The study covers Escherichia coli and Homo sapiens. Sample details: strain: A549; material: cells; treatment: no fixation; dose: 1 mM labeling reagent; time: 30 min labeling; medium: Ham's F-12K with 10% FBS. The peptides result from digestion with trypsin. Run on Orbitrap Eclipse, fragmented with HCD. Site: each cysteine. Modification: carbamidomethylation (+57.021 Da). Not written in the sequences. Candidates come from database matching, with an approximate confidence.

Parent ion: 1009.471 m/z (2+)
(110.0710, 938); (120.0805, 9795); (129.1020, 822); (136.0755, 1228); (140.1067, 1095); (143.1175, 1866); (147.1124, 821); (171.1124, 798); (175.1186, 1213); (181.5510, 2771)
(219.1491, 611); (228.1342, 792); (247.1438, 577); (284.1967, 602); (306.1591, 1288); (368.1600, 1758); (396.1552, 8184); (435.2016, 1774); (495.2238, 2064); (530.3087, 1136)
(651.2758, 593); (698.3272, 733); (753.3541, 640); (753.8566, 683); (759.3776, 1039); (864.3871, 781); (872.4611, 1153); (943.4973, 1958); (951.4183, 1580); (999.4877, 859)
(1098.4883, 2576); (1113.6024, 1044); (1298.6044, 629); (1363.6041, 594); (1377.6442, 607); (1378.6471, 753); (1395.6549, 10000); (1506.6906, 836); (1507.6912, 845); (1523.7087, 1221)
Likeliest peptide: [Formyl]-GYFVQPTVFSNVTDEMR
Reliability: strong
Alternatives: -
Modified residues: formylation on the N-terminus; Formula: C90H132N22O29S; Theoretical neutral mass: 2016.9251 Da; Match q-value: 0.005; Species: Homo sapiens; Residues whose order the peaks leave open: G1-F3, T7-V8, N11-V12, T13-D14
Annotated peaks:
120.0805: imm. F
136.0755: imm. Y
175.1186: y1
219.1491: internal-FV-CO
228.1342: internal-VQ
247.1438: internal-FV
306.1591: y2
368.1600: a3
396.1552: b3
435.2016: y3
495.2238: b4
651.2758: y5
698.3272: y12++
753.3541: y13-H2O++
753.8566: y13-H2O++ 13C
864.3871: y7
951.4183: y8
1098.4883: y9
1298.6044: y11
1377.6442: y12-H2O
1378.6471: y12-H2O 13C
1395.6549: y12
1506.6906: y13-NH3
1507.6912: y13-NH3 13C
1523.7087: y13